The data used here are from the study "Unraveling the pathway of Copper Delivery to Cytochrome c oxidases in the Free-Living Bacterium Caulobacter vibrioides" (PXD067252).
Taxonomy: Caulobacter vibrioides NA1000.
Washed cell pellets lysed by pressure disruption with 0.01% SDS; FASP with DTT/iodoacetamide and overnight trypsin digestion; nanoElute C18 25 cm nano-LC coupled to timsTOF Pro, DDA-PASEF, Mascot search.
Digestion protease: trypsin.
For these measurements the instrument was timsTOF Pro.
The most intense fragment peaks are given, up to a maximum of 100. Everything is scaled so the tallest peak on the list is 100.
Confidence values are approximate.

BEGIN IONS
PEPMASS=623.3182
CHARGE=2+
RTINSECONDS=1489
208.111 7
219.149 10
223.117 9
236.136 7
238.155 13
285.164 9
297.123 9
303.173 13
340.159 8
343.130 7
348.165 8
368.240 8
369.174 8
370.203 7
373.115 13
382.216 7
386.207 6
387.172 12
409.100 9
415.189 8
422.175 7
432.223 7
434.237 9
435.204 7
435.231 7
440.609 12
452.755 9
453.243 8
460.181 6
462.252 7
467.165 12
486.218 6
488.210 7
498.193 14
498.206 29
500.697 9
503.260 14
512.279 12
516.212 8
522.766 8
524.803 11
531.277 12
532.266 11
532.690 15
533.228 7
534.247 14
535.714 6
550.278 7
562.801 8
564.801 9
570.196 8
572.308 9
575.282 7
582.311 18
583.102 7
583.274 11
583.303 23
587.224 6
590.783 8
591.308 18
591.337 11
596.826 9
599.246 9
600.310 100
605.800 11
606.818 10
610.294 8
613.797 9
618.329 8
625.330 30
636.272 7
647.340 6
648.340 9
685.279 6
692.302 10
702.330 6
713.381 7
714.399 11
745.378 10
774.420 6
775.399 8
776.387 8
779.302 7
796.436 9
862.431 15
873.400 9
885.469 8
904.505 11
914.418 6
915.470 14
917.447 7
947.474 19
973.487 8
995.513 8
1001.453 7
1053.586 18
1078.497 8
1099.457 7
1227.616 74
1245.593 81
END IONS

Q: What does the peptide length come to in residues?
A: Peptide length = 11 residues.

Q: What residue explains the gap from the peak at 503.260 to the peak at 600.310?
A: A difference of 97.050 is observed; it matches proline (P), residue mass 97.053.

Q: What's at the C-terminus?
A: R, that is, arginine.

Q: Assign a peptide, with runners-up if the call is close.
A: QGLSM[Oxidation]LPAEQR
P(correct): 99%

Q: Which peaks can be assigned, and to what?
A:
- 303.17: y2+ +QR
- 432.22: y3+ +E
- 503.26: y4+ +A
- 600.31: y5+ +P
- 713.38: y6+ +L
- 947.47: y8+ +SM[Oxidation]
- 386.21: b4+
- 415.19: y3-NH3+
- 582.31: y5-H2O+
- 583.27: y5-NH3+
- 796.44: y7-CH4SO+
- 550.28: y10-H2O++
- 369.17: b4-NH3+
- 516.21: b5-NH3+

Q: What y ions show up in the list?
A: y2, y3, y4, y5, y6 and y8.

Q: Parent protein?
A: RNA polymerase EcfG family sigma factor sigT (sigT, A0A0H3CDS0), residues 119 to 129.